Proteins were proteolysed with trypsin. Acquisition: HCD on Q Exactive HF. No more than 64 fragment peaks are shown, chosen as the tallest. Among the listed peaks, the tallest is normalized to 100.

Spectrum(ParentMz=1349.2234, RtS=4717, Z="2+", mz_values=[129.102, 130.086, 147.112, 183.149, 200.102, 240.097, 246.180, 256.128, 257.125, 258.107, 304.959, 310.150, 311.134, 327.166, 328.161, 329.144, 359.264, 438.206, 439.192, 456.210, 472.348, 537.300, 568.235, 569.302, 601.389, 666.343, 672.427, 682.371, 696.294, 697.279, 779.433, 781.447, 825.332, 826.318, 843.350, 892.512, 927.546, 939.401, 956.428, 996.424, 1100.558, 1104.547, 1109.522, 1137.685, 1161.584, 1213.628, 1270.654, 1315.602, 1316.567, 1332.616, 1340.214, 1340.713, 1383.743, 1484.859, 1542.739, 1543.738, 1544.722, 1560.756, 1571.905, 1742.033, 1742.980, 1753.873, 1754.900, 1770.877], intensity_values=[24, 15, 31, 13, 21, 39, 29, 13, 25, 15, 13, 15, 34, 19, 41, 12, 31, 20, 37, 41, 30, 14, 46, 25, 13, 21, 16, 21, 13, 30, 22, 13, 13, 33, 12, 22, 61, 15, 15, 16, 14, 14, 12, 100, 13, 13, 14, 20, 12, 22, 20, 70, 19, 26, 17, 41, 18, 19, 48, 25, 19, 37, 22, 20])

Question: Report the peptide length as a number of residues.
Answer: Residue count: 25.

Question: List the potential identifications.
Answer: QQAQEEELGISHPIPLPSAAELLVK (0.99)

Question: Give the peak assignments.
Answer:
mz,ion
1137.685,y11
1340.713,precursor-NH3++
927.546,y9
1571.905,y15
568.235,b5-NH3
328.161,b3
1543.738,b14-NH3
456.210,internal-PSAAE
240.097,b2-NH3
439.192,b4-NH3
1753.873,b16-NH3
311.134,b3-NH3
826.318,b7-NH3
147.112,y1
359.264,y3
697.279,b6-NH3
472.348,y4
246.180,y2
1484.859,y14
257.125,b2
1742.033,y17
129.102,y1-H2O
1332.616,b12-H2O
200.102,internal-QA
1770.877,b16
438.206,b4-H2O
1340.214,precursor-H2O++
327.166,internal-PSAA
1560.756,b14
1542.739,b14-H2O
672.427,y6
996.424,b9-NH3
258.107,internal-QE
310.150,b3-H2O
939.401,b8-NH3
130.086,y1-NH3
956.428,b8
1104.547,b21-H2O++
537.300,internal-PLPSAA
256.128,internal-PSA
825.332,b7-H2O
601.389,y5
1161.584,b22-NH3++
696.294,b6-H2O
329.144,internal-AQE
843.350,b7

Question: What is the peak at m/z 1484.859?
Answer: m/z 1484.859 = y14; the last 14 residues (HPIPLPSAAELLVK), charge 1+.

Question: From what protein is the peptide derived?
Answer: Doublesex- and mab-3-related transcription factor 1 (Dmrt1, Q9QZ59), residues 122 to 146 (other genes whose proteins hold it: 1).

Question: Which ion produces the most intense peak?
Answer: The signal at m/z 1137.685 is annotated y11: the last 11 residues (PLPSAAELLVK), charge 1+.